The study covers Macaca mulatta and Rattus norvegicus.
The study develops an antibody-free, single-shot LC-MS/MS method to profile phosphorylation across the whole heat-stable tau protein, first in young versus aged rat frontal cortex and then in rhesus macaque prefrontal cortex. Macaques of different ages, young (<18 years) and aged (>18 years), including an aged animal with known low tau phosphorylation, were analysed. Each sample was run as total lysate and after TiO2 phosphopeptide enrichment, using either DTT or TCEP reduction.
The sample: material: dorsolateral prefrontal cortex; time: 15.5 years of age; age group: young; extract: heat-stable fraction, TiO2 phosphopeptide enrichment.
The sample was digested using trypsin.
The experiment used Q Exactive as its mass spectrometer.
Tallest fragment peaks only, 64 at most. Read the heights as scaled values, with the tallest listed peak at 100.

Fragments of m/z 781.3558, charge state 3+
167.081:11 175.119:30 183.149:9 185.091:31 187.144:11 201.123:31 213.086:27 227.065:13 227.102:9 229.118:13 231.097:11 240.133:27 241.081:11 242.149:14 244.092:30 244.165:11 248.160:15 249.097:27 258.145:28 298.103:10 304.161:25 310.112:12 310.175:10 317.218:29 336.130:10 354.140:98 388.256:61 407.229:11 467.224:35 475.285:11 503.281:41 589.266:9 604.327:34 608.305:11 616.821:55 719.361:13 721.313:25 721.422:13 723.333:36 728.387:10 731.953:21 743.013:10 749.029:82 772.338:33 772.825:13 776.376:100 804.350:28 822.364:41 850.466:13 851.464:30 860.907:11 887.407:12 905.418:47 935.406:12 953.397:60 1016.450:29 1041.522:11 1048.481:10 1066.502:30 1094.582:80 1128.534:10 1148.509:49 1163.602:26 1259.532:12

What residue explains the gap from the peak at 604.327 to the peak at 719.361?
Gap: 115.034 | Match: aspartate (D) | Residue mass: 115.027

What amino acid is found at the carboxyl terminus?
K, lysine.

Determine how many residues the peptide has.
Residues: 21.

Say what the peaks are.
317.22 is y3 +GLK, 388.26 is y4 +A, 503.28 is y5 +D, 604.33 is y6 +T, 719.36 is y7 +D, 776.38 is y8 +G, 905.42 is y9 +E, 1148.51 is y11 +DQ, 721.31 is b6, 822.36 is b7 +T, 953.40 is b8 +M, 1066.50 is b9 +L, 887.41 is y9-H2O, 1016.45 is y10-NH3, 1259.53 is y12-NH3, 227.10 is b2-NH3, 804.35 is b7-H2O, 935.41 is b8-H2O, 1048.48 is b9-H2O, 589.27 is b10-NH3++, 242.15 is int AGL, 244.09 is int DAG

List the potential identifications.
KDQEGYTMLQDQEGDTDAGLK
ID confidence: 0.99

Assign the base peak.
You are looking at y8 at m/z 776.376, which corresponds to the last 8 residues (GDTDAGLK), charge 1+.

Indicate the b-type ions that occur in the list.
b6, b7, b8 and b9.

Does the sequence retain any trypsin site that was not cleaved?
Cleavage did not occur after K1; the total is 1.

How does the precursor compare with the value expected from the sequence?
The error is +3.2 ppm, given a calculated m/z of 781.3533.